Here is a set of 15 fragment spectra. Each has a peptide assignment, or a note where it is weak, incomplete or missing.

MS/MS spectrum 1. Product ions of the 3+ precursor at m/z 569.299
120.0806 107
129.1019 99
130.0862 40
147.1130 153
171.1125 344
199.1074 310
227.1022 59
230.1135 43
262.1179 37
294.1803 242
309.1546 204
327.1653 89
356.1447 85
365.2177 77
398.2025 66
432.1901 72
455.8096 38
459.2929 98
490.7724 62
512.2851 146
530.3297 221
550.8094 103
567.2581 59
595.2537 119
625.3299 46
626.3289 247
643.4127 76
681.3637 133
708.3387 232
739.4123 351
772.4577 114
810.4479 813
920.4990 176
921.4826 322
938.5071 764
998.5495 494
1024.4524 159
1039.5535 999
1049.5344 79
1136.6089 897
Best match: TGLC[+57.0215]YLPEELAALQK
Match probability: 99%
Alternatives: none
Theoretical neutral mass: 1704.8757 Da | Protein match: Protein flightless-1 homolog (FLII, Q13045)
Annotation:
120.0806 107 none
129.1019 99 y(1)-H2O
130.0862 40 y(1)-NH3
147.1130 153 y(1)
171.1125 344 none
199.1074 310 none
227.1022 59 none
230.1135 43 none
262.1179 37 none
294.1803 242 none
309.1546 204 none
327.1653 89 none
356.1447 85 none
365.2177 77 none
398.2025 66 none
432.1901 72 b(4)
455.8096 38 none
459.2929 98 y(4)
490.7724 62 y(9)-H2O(2+)
512.2851 146 none
530.3297 221 y(5)
550.8094 103 none
567.2581 59 a(5)
595.2537 119 b(5)
625.3299 46 none
626.3289 247 none
643.4127 76 y(6)
681.3637 133 none
708.3387 232 b(6)
739.4123 351 none
772.4577 114 y(7)
810.4479 813 none
920.4990 176 none
921.4826 322 none
938.5071 764 none
998.5495 494 y(9)
1024.4524 159 none
1039.5535 999 none
1049.5344 79 none
1136.6089 897 none

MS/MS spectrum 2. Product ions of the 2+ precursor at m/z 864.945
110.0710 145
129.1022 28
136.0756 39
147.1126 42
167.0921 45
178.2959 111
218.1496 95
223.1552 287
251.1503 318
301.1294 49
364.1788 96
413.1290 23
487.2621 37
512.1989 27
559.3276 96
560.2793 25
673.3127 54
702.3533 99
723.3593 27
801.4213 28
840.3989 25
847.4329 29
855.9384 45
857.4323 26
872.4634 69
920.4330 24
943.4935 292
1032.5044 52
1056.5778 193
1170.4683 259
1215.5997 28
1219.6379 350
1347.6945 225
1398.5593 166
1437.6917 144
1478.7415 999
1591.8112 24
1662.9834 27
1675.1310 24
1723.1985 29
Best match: HIMQYIAAVTNPSQR
Match probability: 99%
Alternatives: none
Theoretical neutral mass: 1727.8777 Da | Protein match: Unconventional myosin-Ig (MYO1G, B0I1T2)
Annotation:
110.0710 145 immonium H
129.1022 28 none
136.0756 39 immonium Y
147.1126 42 none
167.0921 45 none
178.2959 111 none
218.1496 95 none
223.1552 287 a(2)
251.1503 318 b(2)
301.1294 49 none
364.1788 96 b(3)-H2O
413.1290 23 none
487.2621 37 y(4)
512.1989 27 none
559.3276 96 none
560.2793 25 none
673.3127 54 b(5)
702.3533 99 y(6)
723.3593 27 none
801.4213 28 y(7)
840.3989 25 b(7)-NH3
847.4329 29 none
855.9384 45 prec-H2O(2+)
857.4323 26 b(7)
872.4634 69 y(8)
920.4330 24 none
943.4935 292 y(9)
1032.5044 52 none
1056.5778 193 y(10)
1170.4683 259 none
1215.5997 28 none
1219.6379 350 y(11)
1347.6945 225 y(12)
1398.5593 166 none
1437.6917 144 none
1478.7415 999 y(13)
1591.8112 24 y(14)
1662.9834 27 none
1675.1310 24 none
1723.1985 29 none

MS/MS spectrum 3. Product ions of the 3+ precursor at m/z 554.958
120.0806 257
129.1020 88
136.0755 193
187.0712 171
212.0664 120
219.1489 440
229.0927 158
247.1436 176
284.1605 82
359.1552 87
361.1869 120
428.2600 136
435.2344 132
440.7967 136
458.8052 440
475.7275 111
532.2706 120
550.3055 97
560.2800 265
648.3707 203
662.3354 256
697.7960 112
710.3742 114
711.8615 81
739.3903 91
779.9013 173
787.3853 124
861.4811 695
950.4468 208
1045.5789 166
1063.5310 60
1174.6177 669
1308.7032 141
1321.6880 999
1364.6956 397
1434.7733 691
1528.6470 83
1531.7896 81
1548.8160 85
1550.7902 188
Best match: NNLFERPEGFLQAK
Match probability: 90%
Alternatives: none
Theoretical neutral mass: 1661.8526 Da | Protein match: C-myc promoter-binding protein (DENND4A, Q7Z401)
Annotation:
120.0806 257 immonium F
129.1020 88 y(1)-H2O
136.0755 193 none
187.0712 171 none
212.0664 120 b(2)-NH3
219.1489 440 none
229.0927 158 b(2)
247.1436 176 none
284.1605 82 none
359.1552 87 none
361.1869 120 none
428.2600 136 none
435.2344 132 none
440.7967 136 none
458.8052 440 none
475.7275 111 none
532.2706 120 none
550.3055 97 none
560.2800 265 none
648.3707 203 none
662.3354 256 none
697.7960 112 none
710.3742 114 none
711.8615 81 none
739.3903 91 none
779.9013 173 none
787.3853 124 none
861.4811 695 none
950.4468 208 none
1045.5789 166 y(9)
1063.5310 60 none
1174.6177 669 y(10)
1308.7032 141 none
1321.6880 999 y(11)
1364.6956 397 none
1434.7733 691 y(12)
1528.6470 83 none
1531.7896 81 y(13)-NH3
1548.8160 85 y(13)
1550.7902 188 none

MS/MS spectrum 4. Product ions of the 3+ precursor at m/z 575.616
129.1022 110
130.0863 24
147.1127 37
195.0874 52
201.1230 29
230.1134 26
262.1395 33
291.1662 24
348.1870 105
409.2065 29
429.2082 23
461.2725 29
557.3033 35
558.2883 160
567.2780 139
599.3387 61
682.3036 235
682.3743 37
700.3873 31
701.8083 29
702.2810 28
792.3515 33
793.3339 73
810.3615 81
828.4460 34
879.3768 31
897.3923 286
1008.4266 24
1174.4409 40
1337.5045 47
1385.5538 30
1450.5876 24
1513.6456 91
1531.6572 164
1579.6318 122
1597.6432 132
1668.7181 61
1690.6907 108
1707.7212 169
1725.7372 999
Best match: RSC[+57.0215]MPHQQTPNQIK
Match probability: 60%
Alternatives: none
Annotation:
129.1022 110 y(1)-H2O
130.0863 24 y(1)-NH3
147.1127 37 y(1)
195.0874 52 none
201.1230 29 none
230.1134 26 none
262.1395 33 none
291.1662 24 none
348.1870 105 none
409.2065 29 none
429.2082 23 none
461.2725 29 none
557.3033 35 none
558.2883 160 none
567.2780 139 none
599.3387 61 none
682.3036 235 none
682.3743 37 none
700.3873 31 y(6)
701.8083 29 none
702.2810 28 none
792.3515 33 none
793.3339 73 none
810.3615 81 none
828.4460 34 y(7)
879.3768 31 b(7)-H2O
897.3923 286 b(7)
1008.4266 24 b(8)-NH3
1174.4409 40 none
1337.5045 47 none
1385.5538 30 none
1450.5876 24 none
1513.6456 91 none
1531.6572 164 none
1579.6318 122 none
1597.6432 132 none
1668.7181 61 none
1690.6907 108 none
1707.7212 169 none
1725.7372 999 none

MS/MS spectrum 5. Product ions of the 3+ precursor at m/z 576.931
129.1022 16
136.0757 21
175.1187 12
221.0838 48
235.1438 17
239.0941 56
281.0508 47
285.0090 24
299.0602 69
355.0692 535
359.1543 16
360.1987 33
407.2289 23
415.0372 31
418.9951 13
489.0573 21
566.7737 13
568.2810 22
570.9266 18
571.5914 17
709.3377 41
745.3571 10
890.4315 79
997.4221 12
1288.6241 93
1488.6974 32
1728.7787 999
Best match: [-17.0265]-QEAEGVREDEDKGQR
Match probability: 90%
Alternatives: none
Theoretical neutral mass: 1727.7711 Da | Protein match: Rho GTPase-activating protein 30 (ARHGAP30, Q7Z6I6)
Annotation:
129.1022 16 none
136.0757 21 none
175.1187 12 y(1)
221.0838 48 none
235.1438 17 none
239.0941 56 none
281.0508 47 none
285.0090 24 none
299.0602 69 none
355.0692 535 none
359.1543 16 none
360.1987 33 y(3)
407.2289 23 none
415.0372 31 none
418.9951 13 none
489.0573 21 none
566.7737 13 y(9)(2+)
568.2810 22 none
570.9266 18 prec-H2O(3+)
571.5914 17 none
709.3377 41 y(12)(2+)
745.3571 10 none
890.4315 79 none
997.4221 12 b(9)
1288.6241 93 y(11)
1488.6974 32 y(13)
1728.7787 999 prec

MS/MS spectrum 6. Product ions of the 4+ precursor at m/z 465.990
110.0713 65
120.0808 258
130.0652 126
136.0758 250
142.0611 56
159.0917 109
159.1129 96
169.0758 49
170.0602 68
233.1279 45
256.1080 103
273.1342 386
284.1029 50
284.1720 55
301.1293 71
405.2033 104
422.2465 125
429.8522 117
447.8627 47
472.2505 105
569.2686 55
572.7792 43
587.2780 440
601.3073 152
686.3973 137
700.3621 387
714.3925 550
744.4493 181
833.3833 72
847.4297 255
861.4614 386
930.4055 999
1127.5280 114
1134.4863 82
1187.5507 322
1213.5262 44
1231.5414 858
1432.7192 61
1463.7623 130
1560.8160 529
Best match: NWPSRPYLFLDSTHK
Match probability: 99%
Alternatives: none
Theoretical neutral mass: 1859.9319 Da | Protein match: Unconventional myosin-Ib (MYO1B, O43795)
Annotation:
110.0713 65 immonium H
120.0808 258 immonium F
130.0652 126 none
136.0758 250 immonium Y
142.0611 56 none
159.0917 109 immonium W
159.1129 96 none
169.0758 49 none
170.0602 68 none
233.1279 45 none
256.1080 103 none
273.1342 386 a(2)
284.1029 50 b(2)-NH3
284.1720 55 y(2)
301.1293 71 b(2)
405.2033 104 none
422.2465 125 none
429.8522 117 none
447.8627 47 none
472.2505 105 y(4)
569.2686 55 y(5)-H2O
572.7792 43 b(9)-NH3(2+)
587.2780 440 y(5)
601.3073 152 int PSRPY
686.3973 137 none
700.3621 387 y(6)
714.3925 550 int PSRPYL
744.4493 181 none
833.3833 72 none
847.4297 255 y(7)
861.4614 386 none
930.4055 999 none
1127.5280 114 none
1134.4863 82 none
1187.5507 322 none
1213.5262 44 none
1231.5414 858 none
1432.7192 61 none
1463.7623 130 y(12)
1560.8160 529 y(13)

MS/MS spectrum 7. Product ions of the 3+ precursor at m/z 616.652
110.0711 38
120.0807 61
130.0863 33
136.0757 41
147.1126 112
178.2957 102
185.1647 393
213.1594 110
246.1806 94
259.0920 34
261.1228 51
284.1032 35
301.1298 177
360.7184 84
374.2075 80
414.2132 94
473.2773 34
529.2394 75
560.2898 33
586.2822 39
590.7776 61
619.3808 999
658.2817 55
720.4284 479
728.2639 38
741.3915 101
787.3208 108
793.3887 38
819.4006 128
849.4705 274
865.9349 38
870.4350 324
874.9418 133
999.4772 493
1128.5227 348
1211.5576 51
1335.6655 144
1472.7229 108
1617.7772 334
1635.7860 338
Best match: VIYHLDEEETPYLVK
Match probability: 99%
Alternatives: none
Theoretical neutral mass: 1846.9353 Da | Protein match: Segment polarity protein dishevelled homolog DVL-2 (DVL2, O14641)
Annotation:
110.0711 38 immonium H
120.0807 61 none
130.0863 33 y(1)-NH3
136.0757 41 immonium Y
147.1126 112 y(1)
178.2957 102 none
185.1647 393 a(2)
213.1594 110 b(2)
246.1806 94 y(2)
259.0920 34 int EE
261.1228 51 int PY
284.1032 35 none
301.1298 177 int YH
360.7184 84 y(6)(2+)
374.2075 80 int PYL
414.2132 94 int IYH
473.2773 34 int PYLV
529.2394 75 int YHLD
560.2898 33 none
586.2822 39 none
590.7776 61 none
619.3808 999 y(5)
658.2817 55 none
720.4284 479 y(6)
728.2639 38 none
741.3915 101 b(6)
787.3208 108 none
793.3887 38 none
819.4006 128 none
849.4705 274 y(7)
865.9349 38 y(14)-H2O(2+)
870.4350 324 b(7)
874.9418 133 y(14)(2+)
999.4772 493 b(8)
1128.5227 348 b(9)
1211.5576 51 b(10)-H2O
1335.6655 144 y(11)
1472.7229 108 y(12)
1617.7772 334 y(13)-H2O
1635.7860 338 y(13)

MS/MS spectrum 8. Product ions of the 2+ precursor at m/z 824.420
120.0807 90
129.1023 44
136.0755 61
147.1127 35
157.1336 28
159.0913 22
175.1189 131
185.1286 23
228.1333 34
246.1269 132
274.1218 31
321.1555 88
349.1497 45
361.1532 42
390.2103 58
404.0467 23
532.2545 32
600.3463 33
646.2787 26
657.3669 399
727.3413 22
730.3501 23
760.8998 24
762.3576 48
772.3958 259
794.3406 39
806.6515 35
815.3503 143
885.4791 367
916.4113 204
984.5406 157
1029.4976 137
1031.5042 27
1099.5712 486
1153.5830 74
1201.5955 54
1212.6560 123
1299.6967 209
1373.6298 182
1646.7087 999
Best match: GSGFSLDVIDGPISQR
Match probability: 99%
Alternatives: none
Theoretical neutral mass: 1646.8264 Da | Protein match: Signal-induced proliferation-associated 1-like protein 1 (SIPA1L1, O43166)
Annotation:
120.0807 90 immonium F
129.1023 44 none
136.0755 61 none
147.1127 35 none
157.1336 28 none
159.0913 22 none
175.1189 131 y(1)
185.1286 23 none
228.1333 34 none
246.1269 132 none
274.1218 31 none
321.1555 88 a(4)
349.1497 45 b(4)
361.1532 42 none
390.2103 58 y(3)
404.0467 23 none
532.2545 32 none
600.3463 33 y(5)
646.2787 26 b(7)-H2O
657.3669 399 y(6)
727.3413 22 none
730.3501 23 none
760.8998 24 none
762.3576 48 none
772.3958 259 y(7)
794.3406 39 none
806.6515 35 none
815.3503 143 none
885.4791 367 y(8)
916.4113 204 none
984.5406 157 y(9)
1029.4976 137 none
1031.5042 27 none
1099.5712 486 y(10)
1153.5830 74 none
1201.5955 54 none
1212.6560 123 y(11)
1299.6967 209 y(12)
1373.6298 182 none
1646.7087 999 none

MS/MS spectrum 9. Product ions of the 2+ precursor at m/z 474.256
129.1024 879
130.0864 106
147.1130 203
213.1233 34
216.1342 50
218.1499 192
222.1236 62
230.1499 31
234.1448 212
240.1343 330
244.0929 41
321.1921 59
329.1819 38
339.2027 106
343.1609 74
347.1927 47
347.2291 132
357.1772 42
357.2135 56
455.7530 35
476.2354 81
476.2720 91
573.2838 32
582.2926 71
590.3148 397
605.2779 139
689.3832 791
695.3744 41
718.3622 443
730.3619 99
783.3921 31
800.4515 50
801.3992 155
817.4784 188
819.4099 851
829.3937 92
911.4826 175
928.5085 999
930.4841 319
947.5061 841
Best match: KTLEEEAK
Match probability: 99%
Alternatives: none
Theoretical neutral mass: 946.4971 Da | Protein match: Myosin-9 (MYH9, P35579)
Annotation:
129.1024 879 y(1)-H2O
130.0864 106 y(1)-NH3
147.1130 203 y(1)
213.1233 34 b(2)-NH3
216.1342 50 none
218.1499 192 y(2)
222.1236 62 none
230.1499 31 b(2)
234.1448 212 none
240.1343 330 none
244.0929 41 none
321.1921 59 none
329.1819 38 y(3)-H2O
339.2027 106 none
343.1609 74 none
347.1927 47 y(3)
347.2291 132 none
357.1772 42 none
357.2135 56 none
455.7530 35 none
476.2354 81 y(4)
476.2720 91 none
573.2838 32 none
582.2926 71 none
590.3148 397 none
605.2779 139 y(5)
689.3832 791 none
695.3744 41 none
718.3622 443 y(6)
730.3619 99 b(6)
783.3921 31 b(7)-H2O
800.4515 50 none
801.3992 155 b(7)
817.4784 188 none
819.4099 851 y(7)
829.3937 92 none
911.4826 175 none
928.5085 999 none
930.4841 319 none
947.5061 841 prec

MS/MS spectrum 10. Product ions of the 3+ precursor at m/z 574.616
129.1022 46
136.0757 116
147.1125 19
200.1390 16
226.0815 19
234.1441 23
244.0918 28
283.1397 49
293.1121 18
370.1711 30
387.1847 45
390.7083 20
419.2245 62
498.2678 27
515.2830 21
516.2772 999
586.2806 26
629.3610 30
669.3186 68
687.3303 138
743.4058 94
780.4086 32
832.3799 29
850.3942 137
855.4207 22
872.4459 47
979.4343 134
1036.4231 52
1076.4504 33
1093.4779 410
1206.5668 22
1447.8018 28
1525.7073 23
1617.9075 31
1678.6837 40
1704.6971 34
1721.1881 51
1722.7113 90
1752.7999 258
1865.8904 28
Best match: KQAEETYENIPGQSK
Match probability: 99%
Alternatives: none
Theoretical neutral mass: 1720.8268 Da | Protein match: Importin-5 (IPO5, O00410)
Annotation:
129.1022 46 y(1)-H2O
136.0757 116 immonium Y
147.1125 19 y(1)
200.1390 16 none
226.0815 19 int EN-H2O
234.1441 23 y(2)
244.0918 28 int EN
283.1397 49 int PGQ
293.1121 18 int YE
370.1711 30 int PGQS
387.1847 45 none
390.7083 20 none
419.2245 62 y(4)
498.2678 27 y(5)-H2O
515.2830 21 none
516.2772 999 y(5)
586.2806 26 b(5)
629.3610 30 y(6)
669.3186 68 b(6)-H2O
687.3303 138 b(6)
743.4058 94 y(7)
780.4086 32 none
832.3799 29 b(7)-H2O
850.3942 137 b(7)
855.4207 22 y(8)-NH3
872.4459 47 y(8)
979.4343 134 b(8)
1036.4231 52 none
1076.4504 33 b(9)-NH3
1093.4779 410 b(9)
1206.5668 22 b(10)
1447.8018 28 none
1525.7073 23 none
1617.9075 31 none
1678.6837 40 none
1704.6971 34 none
1721.1881 51 none
1722.7113 90 none
1752.7999 258 none
1865.8904 28 none

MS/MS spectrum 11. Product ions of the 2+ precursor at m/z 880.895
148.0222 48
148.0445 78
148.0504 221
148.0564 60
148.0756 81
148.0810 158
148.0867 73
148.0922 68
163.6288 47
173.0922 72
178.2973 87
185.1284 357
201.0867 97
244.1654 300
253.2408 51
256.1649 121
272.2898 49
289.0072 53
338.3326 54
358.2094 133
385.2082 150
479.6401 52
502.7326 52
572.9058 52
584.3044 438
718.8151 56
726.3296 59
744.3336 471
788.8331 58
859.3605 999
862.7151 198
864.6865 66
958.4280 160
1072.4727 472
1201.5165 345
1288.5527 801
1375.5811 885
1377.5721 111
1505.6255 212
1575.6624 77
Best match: IAAESSENVDC[+57.0215]PENPK with an M+1 precursor
Match probability: 90%
Alternatives: none
Theoretical neutral mass: 1758.7730 Da
Annotation:
148.0222 48 none
148.0445 78 none
148.0504 221 none
148.0564 60 none
148.0756 81 none
148.0810 158 none
148.0867 73 none
148.0922 68 none
163.6288 47 none
173.0922 72 int AE-CO
178.2973 87 none
185.1284 357 b(2)
201.0867 97 int AE
244.1654 300 y(2)
253.2408 51 none
256.1649 121 b(3)
272.2898 49 none
289.0072 53 none
338.3326 54 none
358.2094 133 y(3)
385.2082 150 b(4)
479.6401 52 none
502.7326 52 none
572.9058 52 none
584.3044 438 y(5)
718.8151 56 none
726.3296 59 y(6)-H2O
744.3336 471 y(6)
788.8331 58 none
859.3605 999 y(7)
862.7151 198 none
864.6865 66 none
958.4280 160 y(8)
1072.4727 472 y(9)
1201.5165 345 y(10)
1288.5527 801 y(11)
1375.5811 885 y(12)
1377.5721 111 none
1505.6255 212 none
1575.6624 77 y(14)

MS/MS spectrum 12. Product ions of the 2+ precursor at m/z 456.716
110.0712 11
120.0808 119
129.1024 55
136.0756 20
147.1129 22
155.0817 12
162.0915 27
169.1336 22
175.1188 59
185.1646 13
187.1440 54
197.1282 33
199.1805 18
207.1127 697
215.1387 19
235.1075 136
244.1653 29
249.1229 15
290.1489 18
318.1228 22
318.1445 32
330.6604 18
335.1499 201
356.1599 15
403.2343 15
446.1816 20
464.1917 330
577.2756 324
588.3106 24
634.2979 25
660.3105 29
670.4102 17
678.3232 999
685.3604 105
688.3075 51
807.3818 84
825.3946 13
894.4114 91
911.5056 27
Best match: SFTIEC[+57.0215]R
Match probability: 99%
Alternatives: none
Theoretical neutral mass: 911.4171 Da | Protein match: Intercellular adhesion molecule 2 (ICAM2, P13598)
Annotation:
110.0712 11 none
120.0808 119 immonium F
129.1024 55 none
136.0756 20 none
147.1129 22 none
155.0817 12 none
162.0915 27 none
169.1336 22 none
175.1188 59 y(1)
185.1646 13 none
187.1440 54 int TI-CO
197.1282 33 int TI-H2O
199.1805 18 none
207.1127 697 a(2)
215.1387 19 int TI
235.1075 136 b(2)
244.1653 29 none
249.1229 15 int FT
290.1489 18 none
318.1228 22 y(2)-NH3
318.1445 32 b(3)-H2O
330.6604 18 y(5)-H2O(2+)
335.1499 201 y(2)
356.1599 15 none
403.2343 15 none
446.1816 20 y(3)-H2O
464.1917 330 y(3)
577.2756 324 y(4)
588.3106 24 none
634.2979 25 none
660.3105 29 y(5)-H2O
670.4102 17 none
678.3232 999 y(5)
685.3604 105 none
688.3075 51 none
807.3818 84 y(6)-H2O
825.3946 13 y(6)
894.4114 91 none
911.5056 27 none

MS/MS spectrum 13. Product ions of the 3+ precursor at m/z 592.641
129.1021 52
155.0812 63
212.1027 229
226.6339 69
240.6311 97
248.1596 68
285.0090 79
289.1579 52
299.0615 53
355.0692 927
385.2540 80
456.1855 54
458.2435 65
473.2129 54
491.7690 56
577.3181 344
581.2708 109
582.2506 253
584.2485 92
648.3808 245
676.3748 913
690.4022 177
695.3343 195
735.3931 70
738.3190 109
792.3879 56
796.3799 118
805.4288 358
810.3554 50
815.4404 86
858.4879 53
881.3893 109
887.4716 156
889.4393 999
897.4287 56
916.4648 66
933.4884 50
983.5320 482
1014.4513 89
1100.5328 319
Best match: ERPPPVPNPDYEPIR
Match probability: 90%
Alternatives: none
Theoretical neutral mass: 1774.9002 Da | Protein match: T-cell surface glycoprotein CD3 epsilon chain (CD3E, P07766)
Annotation:
129.1021 52 none
155.0812 63 none
212.1027 229 none
226.6339 69 none
240.6311 97 b(4)(2+)
248.1596 68 none
285.0090 79 none
289.1579 52 b(5)(2+)
299.0615 53 none
355.0692 927 none
385.2540 80 y(3)
456.1855 54 none
458.2435 65 none
473.2129 54 none
491.7690 56 none
577.3181 344 none
581.2708 109 none
582.2506 253 none
584.2485 92 none
648.3808 245 a(6)
676.3748 913 b(6)
690.4022 177 none
695.3343 195 none
735.3931 70 none
738.3190 109 none
792.3879 56 y(6)
796.3799 118 none
805.4288 358 none
810.3554 50 none
815.4404 86 none
858.4879 53 none
881.3893 109 none
887.4716 156 b(8)
889.4393 999 y(7)
897.4287 56 none
916.4648 66 none
933.4884 50 none
983.5320 482 none
1014.4513 89 none
1100.5328 319 y(9)

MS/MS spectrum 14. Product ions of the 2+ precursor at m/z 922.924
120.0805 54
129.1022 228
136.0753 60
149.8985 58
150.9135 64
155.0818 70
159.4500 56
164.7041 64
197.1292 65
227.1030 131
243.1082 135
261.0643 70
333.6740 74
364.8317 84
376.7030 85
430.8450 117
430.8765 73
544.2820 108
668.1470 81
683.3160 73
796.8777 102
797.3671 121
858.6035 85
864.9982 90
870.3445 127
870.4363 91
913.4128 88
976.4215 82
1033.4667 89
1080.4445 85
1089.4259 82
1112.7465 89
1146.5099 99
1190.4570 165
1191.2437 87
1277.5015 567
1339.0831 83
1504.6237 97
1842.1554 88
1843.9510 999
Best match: VLQNLSTMEC[+57.0215]YTEEK
Match probability: 90%
Alternatives: none
Theoretical neutral mass: 1843.8332 Da | Protein match: Kinesin-like protein KIF21B (KIF21B, O75037)
Annotation:
120.0805 54 none
129.1022 228 y(1)-H2O
136.0753 60 immonium Y
149.8985 58 none
150.9135 64 none
155.0818 70 none
159.4500 56 none
164.7041 64 none
197.1292 65 none
227.1030 131 none
243.1082 135 none
261.0643 70 none
333.6740 74 none
364.8317 84 none
376.7030 85 none
430.8450 117 none
430.8765 73 none
544.2820 108 none
668.1470 81 none
683.3160 73 none
796.8777 102 none
797.3671 121 none
858.6035 85 none
864.9982 90 none
870.3445 127 none
870.4363 91 b(8)-NH3
913.4128 88 none
976.4215 82 none
1033.4667 89 none
1080.4445 85 none
1089.4259 82 y(8)
1112.7465 89 none
1146.5099 99 none
1190.4570 165 y(9)
1191.2437 87 none
1277.5015 567 y(10)
1339.0831 83 none
1504.6237 97 y(12)
1842.1554 88 none
1843.9510 999 none

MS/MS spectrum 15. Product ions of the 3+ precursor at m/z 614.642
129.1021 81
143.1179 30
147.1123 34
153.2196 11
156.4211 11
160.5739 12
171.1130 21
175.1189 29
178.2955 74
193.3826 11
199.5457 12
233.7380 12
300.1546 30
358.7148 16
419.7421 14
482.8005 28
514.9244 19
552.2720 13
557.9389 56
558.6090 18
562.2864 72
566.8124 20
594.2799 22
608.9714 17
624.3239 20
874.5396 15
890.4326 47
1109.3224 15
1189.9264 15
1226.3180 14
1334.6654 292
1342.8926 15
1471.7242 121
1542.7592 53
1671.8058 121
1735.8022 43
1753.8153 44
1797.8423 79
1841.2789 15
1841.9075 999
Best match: AVEAHSGASTTDSSLRPR
Match probability: 90%
Alternatives: none
Theoretical neutral mass: 1840.9028 Da | Protein match: Sphingosine 1-phosphate receptor 4 (S1PR4, O95977)
Annotation:
129.1021 81 none
143.1179 30 a(2)
147.1123 34 none
153.2196 11 none
156.4211 11 none
160.5739 12 none
171.1130 21 b(2)
175.1189 29 y(1)
178.2955 74 none
193.3826 11 none
199.5457 12 none
233.7380 12 none
300.1546 30 b(3)
358.7148 16 none
419.7421 14 none
482.8005 28 none
514.9244 19 y(15)(3+)
552.2720 13 none
557.9389 56 y(16)(3+)
558.6090 18 none
562.2864 72 none
566.8124 20 none
594.2799 22 none
608.9714 17 prec-NH3(3+)
624.3239 20 y(12)(2+)
874.5396 15 none
890.4326 47 none
1109.3224 15 none
1189.9264 15 none
1226.3180 14 none
1334.6654 292 y(13)
1342.8926 15 none
1471.7242 121 y(14)
1542.7592 53 y(15)
1671.8058 121 y(16)
1735.8022 43 none
1753.8153 44 none
1797.8423 79 none
1841.2789 15 none
1841.9075 999 prec

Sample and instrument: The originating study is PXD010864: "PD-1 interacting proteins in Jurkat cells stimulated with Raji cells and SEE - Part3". The sample is from Homo sapiens. The proteins had been digested by trypsin. Data acquired on Orbitrap Fusion Lumos. Fragment m/z values are singly charged equivalents where a charge could be assigned, and as recorded otherwise.